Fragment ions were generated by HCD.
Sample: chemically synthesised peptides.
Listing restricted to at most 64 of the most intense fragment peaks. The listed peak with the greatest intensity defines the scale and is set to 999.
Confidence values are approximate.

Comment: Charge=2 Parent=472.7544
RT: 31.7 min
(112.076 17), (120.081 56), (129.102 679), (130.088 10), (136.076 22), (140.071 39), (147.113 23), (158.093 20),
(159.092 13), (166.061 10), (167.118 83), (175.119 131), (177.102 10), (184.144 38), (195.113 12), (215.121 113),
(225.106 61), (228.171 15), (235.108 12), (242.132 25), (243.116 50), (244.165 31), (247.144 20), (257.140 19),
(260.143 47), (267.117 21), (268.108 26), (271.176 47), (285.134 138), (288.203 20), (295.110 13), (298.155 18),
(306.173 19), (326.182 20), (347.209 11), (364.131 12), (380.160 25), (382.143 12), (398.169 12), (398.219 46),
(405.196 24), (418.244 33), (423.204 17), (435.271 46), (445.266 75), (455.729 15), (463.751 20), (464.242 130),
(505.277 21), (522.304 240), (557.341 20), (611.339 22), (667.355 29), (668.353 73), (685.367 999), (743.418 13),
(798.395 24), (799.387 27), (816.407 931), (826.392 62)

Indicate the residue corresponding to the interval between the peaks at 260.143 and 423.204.
The residue mass of tyrosine (Y) is 163.063, which matches the gap of 163.061.

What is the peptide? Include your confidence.
KMYSFLR (confident)

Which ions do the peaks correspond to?
120.081  imm. F
136.076  imm. Y
158.093  y1-NH3
175.119  y1
235.108  internal-SF
242.132  b2-H2O
243.116  b2-NH3
260.143  b2
267.117  internal-MY-CO
271.176  y2-NH3
288.203  y2
295.110  internal-MY
364.131  internal-MYS-H2O
380.160  internal-YSF-H2O
382.143  internal-MYS
398.169  internal-YSF
405.196  b3-H2O
418.244  y3-NH3
423.204  b3
435.271  y3
463.751  prec-H2O²⁺
464.242  prec-NH3²⁺
505.277  y4-NH3
522.304  y4
667.355  y5-H2O
685.367  y5
798.395  y6-H2O
799.387  y6-NH3
816.407  y6

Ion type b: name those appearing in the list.
b2 and b3.

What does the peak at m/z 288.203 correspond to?
m/z 288.203 = y2; the last 2 residues (LR), charge 1+.

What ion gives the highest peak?
m/z 685.367 is identified as y5, representing the last 5 residues (YSFLR), charge 1+.

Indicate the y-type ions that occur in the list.
y1, y2, y3, y4, y5 and y6.